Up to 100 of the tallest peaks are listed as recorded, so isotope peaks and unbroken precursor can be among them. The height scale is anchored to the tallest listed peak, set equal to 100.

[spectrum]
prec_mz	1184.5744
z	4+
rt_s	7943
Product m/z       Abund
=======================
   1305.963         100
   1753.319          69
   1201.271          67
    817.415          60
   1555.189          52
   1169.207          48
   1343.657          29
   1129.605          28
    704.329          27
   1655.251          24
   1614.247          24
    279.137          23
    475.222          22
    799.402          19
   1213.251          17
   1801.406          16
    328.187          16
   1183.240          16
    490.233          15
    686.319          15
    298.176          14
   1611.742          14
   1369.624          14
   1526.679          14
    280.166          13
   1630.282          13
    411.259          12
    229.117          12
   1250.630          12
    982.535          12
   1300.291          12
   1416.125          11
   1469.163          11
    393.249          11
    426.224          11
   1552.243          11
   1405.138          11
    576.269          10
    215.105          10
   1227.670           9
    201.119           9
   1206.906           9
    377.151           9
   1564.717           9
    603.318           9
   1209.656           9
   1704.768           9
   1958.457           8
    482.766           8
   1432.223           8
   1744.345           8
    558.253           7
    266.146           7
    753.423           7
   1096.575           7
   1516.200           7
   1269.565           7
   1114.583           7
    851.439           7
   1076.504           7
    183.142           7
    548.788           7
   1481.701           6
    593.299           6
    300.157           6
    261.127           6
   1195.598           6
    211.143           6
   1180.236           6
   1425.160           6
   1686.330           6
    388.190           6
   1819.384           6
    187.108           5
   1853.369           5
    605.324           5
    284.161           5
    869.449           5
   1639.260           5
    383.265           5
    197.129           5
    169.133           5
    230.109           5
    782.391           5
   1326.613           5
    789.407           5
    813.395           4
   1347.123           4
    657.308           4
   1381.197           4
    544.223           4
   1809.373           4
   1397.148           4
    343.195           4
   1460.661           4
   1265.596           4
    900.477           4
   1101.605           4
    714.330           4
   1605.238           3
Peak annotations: nothing assigned
Candidates: unidentified
Neutral mass: 4734.268 Da

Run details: Source organism: Paramecium triaurelia. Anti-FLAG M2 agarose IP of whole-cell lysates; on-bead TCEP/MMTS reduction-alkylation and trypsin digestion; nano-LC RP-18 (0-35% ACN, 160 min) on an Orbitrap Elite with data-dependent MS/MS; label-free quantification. The sample: strain: 51; material: whole cells; time: about 1.5 h before onset of autogamy; extract: anti-FLAG immunoprecipitation. Proteins were subjected to digestion with trypsin. The data come from LTQ Orbitrap Elite.